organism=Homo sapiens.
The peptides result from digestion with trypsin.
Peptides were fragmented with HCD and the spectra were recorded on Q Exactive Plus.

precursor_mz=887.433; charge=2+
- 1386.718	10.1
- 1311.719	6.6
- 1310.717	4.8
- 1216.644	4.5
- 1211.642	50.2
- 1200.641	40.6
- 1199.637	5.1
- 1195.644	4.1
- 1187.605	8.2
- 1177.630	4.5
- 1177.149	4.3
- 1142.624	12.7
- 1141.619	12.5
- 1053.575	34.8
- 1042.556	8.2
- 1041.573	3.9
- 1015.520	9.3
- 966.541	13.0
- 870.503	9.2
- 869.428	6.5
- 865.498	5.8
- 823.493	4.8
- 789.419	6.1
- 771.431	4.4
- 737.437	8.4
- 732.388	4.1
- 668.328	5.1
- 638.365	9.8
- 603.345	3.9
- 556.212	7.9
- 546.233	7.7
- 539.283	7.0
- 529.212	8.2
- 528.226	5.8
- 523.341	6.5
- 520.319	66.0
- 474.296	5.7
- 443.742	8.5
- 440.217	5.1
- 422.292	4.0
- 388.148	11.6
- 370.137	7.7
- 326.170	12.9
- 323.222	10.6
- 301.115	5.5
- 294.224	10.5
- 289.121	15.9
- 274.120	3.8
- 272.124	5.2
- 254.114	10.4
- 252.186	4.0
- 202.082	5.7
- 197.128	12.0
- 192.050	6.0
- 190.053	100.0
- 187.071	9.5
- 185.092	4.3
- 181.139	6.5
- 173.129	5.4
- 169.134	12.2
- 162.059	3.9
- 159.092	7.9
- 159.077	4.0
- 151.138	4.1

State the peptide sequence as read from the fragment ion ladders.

Neutral precursor mass: 1772.851 Da, from m/z 887.433 at charge 2+.

With water plus a proton (19.018) as the starting point, the y ladder from the C-terminus reads:
y1 151.138: +132.120 = K(+4.03)
y2 252.186: +101.048 = T
y3 323.222: +71.036 = A
y4 422.292: +99.070 = V
y5 523.341: +101.049 = T
y6 638.365: +115.024 = D
y7 737.437: +99.072 = V
y8 865.498: +128.061 = Q
y9 966.541: +101.043 = T
y10 1053.575: +87.034 = S
y11 1200.641: +147.066 = F
y12 1386.718: +186.077 = W
Beyond the last y ion, up to the whole peptide (MH+): 387.14 = residues left unassigned

b series, read from the N-terminus, starting from a proton (1.007):
b(n) 187.071: +186.064 = a gap that may be W, or A + D, or E + G (this step gives no order)
b(n) 301.115: +114.044 = N
b(n) 388.148: +87.033 = S

Together the steps give [186.064 Da]NSWFSTQVDTVATK(+4), with each open stretch written as its mass.

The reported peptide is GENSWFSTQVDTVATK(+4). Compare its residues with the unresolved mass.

186.064 Da is GE, whose residues add up to 186.064.
The peptide's calculated mass is 1772.852 Da.

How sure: 99%
Ion assignments:
151.138  y1
159.077  a2
159.092  immonium W
187.071  b2
252.186  y2
301.115  b3
323.222  y3
370.137  b4-H2O
388.148  b4
422.292  y4
523.341  y5
556.212  b5-H2O
638.365  y6
737.437  y7
865.498  y8
966.541  y9
1053.575  y10
1200.641  y11
1386.718  y12